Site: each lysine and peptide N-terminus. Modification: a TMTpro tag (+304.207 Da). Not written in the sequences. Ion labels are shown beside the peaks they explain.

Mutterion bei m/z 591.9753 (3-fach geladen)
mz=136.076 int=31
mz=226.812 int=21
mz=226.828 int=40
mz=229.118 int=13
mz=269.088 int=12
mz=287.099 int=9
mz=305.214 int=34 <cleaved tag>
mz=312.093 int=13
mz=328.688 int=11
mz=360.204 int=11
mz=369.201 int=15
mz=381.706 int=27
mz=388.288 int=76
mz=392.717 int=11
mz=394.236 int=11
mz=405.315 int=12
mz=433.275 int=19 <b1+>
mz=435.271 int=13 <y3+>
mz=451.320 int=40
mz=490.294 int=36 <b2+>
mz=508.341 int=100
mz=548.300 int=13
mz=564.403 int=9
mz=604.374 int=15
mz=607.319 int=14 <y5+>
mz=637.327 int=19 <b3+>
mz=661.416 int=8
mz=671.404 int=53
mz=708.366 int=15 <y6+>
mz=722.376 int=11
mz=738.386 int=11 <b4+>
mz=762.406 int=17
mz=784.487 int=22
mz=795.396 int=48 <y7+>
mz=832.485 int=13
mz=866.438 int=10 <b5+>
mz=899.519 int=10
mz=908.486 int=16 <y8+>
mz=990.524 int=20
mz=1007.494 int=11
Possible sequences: {"QGM(+15.99)TQISTGDLFR": "confident"}
PTMs: oxidation on M3 | Chemical formula: C69[13C]7H125N19[15N]2O25S | Calculated mass: 1772.9052 Da | Error: -0.6 ppm | Matched intensity: 26% | Bond coverage: 9 of 12 | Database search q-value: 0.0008 | From protein: Adenylate kinase (adk, P61115) | Residues: 24-36 | Species: Bdellovibrio bacteriovorus | Neutral mass: 1772.904 Da | Order not fixed by the main ion series: G9-D10, L11-R13

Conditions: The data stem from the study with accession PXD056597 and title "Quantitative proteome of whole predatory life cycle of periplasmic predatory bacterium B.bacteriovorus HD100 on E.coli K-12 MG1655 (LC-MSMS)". The specimen is from Bdellovibrio bacteriovorus HD100. Sample details: strain: HD100 and K-12 MG1655; material: cell pellet; genotype: wild type; medium: Ca/HEPES buffer. The sample was digested using trypsin. Data were collected on Orbitrap Fusion Lumos.